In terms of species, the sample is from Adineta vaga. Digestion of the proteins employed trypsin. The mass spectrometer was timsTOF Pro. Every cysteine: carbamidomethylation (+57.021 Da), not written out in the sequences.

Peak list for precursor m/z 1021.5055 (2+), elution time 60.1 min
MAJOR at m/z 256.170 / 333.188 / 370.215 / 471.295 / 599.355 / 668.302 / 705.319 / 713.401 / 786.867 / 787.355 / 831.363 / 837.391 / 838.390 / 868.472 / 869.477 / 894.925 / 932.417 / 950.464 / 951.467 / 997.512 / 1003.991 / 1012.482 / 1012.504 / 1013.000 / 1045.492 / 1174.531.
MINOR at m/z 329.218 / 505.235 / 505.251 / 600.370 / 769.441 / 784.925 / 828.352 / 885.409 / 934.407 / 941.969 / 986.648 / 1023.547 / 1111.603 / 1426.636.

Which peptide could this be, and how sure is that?
1) AALLTFNHEITYYGDGTR (confidence 0.90)
2) AALLTFNHELTYYGDGTR (confidence 0.10)
These differ only by I and L, which have the same mass.

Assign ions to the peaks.
parent-NH3++ at 1013.000, y3+ at 333.188, y8+ at 932.417, y6+ at 668.302, b9+ at 997.512, y10+ at 1174.531, y16++ at 950.464, y7+ at 831.363, b6-H2O+ at 599.355, parent-H2O++ at 1012.504, b3+ at 256.170, y9+ at 1045.492, b8+ at 868.472, b7-H2O+ at 713.401, y13++ at 786.867, y14++ at 837.391, y5+ at 505.235, y15-NH3++ at 885.409, y16-NH3++ at 941.969

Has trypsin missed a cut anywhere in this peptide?
The peptide contains none.

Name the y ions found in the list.
y3, y5, y6, y7, y8, y9, y10, y13, y14 and y16.

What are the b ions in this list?
b3, b8 and b9.